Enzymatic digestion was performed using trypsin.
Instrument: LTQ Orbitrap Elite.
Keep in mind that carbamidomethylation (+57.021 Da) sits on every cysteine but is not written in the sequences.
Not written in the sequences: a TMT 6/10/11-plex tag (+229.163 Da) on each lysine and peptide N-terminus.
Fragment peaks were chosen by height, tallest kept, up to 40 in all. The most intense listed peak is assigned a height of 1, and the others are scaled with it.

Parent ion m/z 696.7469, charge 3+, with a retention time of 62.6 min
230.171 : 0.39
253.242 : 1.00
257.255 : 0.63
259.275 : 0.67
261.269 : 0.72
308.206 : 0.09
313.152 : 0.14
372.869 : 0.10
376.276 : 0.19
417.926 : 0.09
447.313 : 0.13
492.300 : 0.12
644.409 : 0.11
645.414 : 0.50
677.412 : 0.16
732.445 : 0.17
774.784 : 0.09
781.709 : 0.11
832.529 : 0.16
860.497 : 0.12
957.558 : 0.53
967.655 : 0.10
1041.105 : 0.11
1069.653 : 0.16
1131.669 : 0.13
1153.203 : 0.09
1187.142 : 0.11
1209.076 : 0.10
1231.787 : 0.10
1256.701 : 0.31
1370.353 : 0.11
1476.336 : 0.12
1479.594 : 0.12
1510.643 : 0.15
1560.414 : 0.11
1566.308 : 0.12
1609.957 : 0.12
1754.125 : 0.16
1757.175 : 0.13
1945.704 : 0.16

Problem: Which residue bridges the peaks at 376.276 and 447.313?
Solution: For a gap of 71.037, the match is alanine (A), with residue mass 71.037.

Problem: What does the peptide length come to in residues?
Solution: Residues: 14.

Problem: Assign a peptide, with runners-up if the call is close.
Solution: SASKPTTPQSPTAK
Probability correct: 0.99

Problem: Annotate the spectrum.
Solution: whole tag (230.171), internal PQS (313.152), y1 (376.276), y2 (447.313), y4 (645.414), y5 (732.445), b4 (832.529), y6 (860.497), y7 (957.558), b7 (1131.669), y10 (1256.701)

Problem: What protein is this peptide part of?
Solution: La-related protein 1 (MGAL_10B072691, A0A8B6HTX5), residues 798 to 811.

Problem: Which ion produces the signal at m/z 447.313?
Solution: Assignment for m/z 447.313: y2, i.e. the last 2 residues (AK), charge 1+.

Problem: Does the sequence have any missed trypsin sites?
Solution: Count: 0.

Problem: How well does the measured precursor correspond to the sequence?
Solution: Error -0.3 ppm vs. calculated m/z 696.7471.